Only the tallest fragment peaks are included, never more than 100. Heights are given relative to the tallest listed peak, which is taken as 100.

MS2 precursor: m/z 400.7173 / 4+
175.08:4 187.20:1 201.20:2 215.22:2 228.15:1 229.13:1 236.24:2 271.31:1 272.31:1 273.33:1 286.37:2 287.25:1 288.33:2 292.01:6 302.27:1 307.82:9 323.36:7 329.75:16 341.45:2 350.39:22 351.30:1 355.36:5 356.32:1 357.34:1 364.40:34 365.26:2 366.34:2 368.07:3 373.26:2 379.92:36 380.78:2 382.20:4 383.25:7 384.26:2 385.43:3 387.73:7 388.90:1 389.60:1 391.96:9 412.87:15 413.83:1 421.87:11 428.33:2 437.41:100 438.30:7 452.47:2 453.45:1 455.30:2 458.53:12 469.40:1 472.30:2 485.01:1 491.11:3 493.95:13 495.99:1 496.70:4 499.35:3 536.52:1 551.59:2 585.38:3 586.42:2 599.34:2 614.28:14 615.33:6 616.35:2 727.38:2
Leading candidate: THLFDLDIKDQVR
Confidence: confident
Modifications: none; Elemental formula: C71H114N20O22; Theoretical neutral mass: 1598.8417 Da; Error: -1.0 ppm; Explained intensity: 63%; Cleavages seen: 5 of 12; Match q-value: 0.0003; Measured neutral mass: 1598.840 Da
Annotated peaks:
m/z 175.08: y1
m/z 323.36: y5 2+
m/z 379.92: y6 2+
m/z 437.41: y7 2+
m/z 493.95: y8 2+
m/z 329.75: y8 3+
m/z 614.28: b5
m/z 307.82: b5 2+
m/z 364.40: b6 2+
m/z 421.87: b7 2+
m/z 412.87: b7-H2O 2+
m/z 615.33: b5 M+1

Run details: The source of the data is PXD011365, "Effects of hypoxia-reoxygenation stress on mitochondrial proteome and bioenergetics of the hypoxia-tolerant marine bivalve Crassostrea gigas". The biological source of the sample is Magallana gigas. Gill mitochondria isolated; total proteins separated by 1D PAGE and in-gel trypsin digested (LTQ Orbitrap Classic), or phosphoproteins enriched with Pro-Q Diamond, short 1D PAGE cleanup, in-gel digestion, StageTips; C18 nanoLC, data-dependent CID MS/MS on LTQ Orbitrap Velos. The sample: material: gill mitochondria; extract: phosphoprotein-enriched mitochondrial proteins. enzyme=trypsin. Dissociation method: CID. The fragment scans are low resolution (about ±0.5 m/z).